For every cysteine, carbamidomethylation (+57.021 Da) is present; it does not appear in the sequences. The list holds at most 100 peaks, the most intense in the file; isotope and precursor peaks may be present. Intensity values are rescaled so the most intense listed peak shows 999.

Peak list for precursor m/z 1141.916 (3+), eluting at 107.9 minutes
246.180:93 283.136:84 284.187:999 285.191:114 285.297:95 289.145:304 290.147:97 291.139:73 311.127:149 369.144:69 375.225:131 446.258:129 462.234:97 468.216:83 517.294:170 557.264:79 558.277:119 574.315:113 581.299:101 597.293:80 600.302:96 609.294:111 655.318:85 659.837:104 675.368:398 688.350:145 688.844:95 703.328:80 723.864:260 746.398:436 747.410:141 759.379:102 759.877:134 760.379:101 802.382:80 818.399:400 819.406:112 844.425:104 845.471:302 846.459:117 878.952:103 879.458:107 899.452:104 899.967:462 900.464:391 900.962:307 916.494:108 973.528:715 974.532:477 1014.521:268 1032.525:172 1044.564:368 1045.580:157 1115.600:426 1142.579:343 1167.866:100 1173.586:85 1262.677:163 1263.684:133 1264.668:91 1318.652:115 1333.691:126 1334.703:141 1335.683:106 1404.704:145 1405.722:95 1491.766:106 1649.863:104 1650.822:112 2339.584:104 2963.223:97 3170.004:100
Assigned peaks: 246.180 y2; 375.225 y3; 446.258 y4; 517.294 y5; 574.315 y6; 675.368 y7; 746.398 y8; 845.471 y9; 916.494 y10; 973.528 y11; 1044.564 y12; 1115.600 y13; 1262.677 y14; 1333.691 y15; 1491.766 y17; 1649.863 y19; 462.234 b4; 818.399 b7; 1032.525 b9; 1318.652 b13; 1014.521 b9-H2O; 290.147 int. AAF; 819.406 b7 isotope; 974.532 y11 isotope; 1263.684 y14 isotope; 1334.703 y15 isotope
Best candidate: YGIQEQVTISGAAGAAASVSASAAFAAGAVATGAAEVK 99%
Modified residues: none; Theoretical neutral mass: 3422.7318 Da; Cleavages seen: 20 of 37; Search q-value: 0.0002; Observed mass: 3422.726 Da; Residues whose order the peaks leave open: Y1-Q4, E5-V7, T8-I9, S10-A13, G14-V19, S20-A21, S22-A23, V37-K38

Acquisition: Sample species: Sus scrofa domesticus. The study asks whether oxygen availability controls OXPHOS enzyme assembly and activity in subsarcolemmal and interfibrillar cardiac mitochondria. Piglets were ventilated under normobaric (control) or hyperbaric hyperoxic (HBO) conditions for 240 min. This dataset is a full tissue proteome of heart tissue, split into a Triton-insoluble myofilament pellet and a soluble supernatant, used to check for general tissue remodeling. Proteolysis: trypsin. Tandem mass spectra were obtained on Q Exactive by means of HCD fragmentation.